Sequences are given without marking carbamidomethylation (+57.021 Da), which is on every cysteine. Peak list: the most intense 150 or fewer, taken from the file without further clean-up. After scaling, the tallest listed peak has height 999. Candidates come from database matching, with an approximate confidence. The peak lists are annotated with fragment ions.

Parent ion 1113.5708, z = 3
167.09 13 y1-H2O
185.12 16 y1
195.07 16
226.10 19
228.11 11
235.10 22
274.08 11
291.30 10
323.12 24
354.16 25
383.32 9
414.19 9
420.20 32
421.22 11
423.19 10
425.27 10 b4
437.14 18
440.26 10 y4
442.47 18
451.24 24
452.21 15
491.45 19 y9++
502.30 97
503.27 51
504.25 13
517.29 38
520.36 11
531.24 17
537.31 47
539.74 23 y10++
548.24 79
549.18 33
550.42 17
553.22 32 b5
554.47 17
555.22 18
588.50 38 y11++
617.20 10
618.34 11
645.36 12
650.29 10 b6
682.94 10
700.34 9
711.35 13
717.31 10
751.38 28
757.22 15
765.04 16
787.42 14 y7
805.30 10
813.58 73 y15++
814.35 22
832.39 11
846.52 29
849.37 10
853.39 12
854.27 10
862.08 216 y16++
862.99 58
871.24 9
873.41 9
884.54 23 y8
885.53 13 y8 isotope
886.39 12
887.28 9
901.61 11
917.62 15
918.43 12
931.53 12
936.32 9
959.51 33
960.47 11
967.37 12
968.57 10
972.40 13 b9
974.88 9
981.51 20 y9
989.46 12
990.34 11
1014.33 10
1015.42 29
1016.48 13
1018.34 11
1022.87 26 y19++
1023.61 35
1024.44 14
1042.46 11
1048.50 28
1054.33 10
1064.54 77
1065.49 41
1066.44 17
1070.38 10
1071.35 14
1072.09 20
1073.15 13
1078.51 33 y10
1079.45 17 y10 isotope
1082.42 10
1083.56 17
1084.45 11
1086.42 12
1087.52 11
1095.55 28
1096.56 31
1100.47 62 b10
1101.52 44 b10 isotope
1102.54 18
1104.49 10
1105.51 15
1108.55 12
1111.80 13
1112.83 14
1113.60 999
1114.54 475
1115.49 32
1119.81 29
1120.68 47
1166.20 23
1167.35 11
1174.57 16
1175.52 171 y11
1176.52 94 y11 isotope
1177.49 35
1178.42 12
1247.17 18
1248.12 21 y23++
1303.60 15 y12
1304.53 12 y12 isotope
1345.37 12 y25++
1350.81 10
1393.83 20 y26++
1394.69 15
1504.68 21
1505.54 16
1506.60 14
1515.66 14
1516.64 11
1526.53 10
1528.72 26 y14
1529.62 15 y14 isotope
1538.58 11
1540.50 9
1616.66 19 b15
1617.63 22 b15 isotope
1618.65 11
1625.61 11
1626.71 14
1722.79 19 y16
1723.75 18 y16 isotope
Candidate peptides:
- APQQQPPPQQPPPPQPPPQQPPPPPSYSPAR[Label:13C(6)15N(4)] (confident, 99%)
Error: +1.0 ppm
Backbone bonds with an ion: 18 of 30
Taxon: Homo sapiens

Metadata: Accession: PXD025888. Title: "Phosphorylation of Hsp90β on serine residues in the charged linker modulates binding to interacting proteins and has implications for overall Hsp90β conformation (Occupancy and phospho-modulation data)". organism=Homo sapiens. Analysis was carried out on Orbitrap Fusion. Fragments were measured at unit resolution, so match them within 0.5 m/z.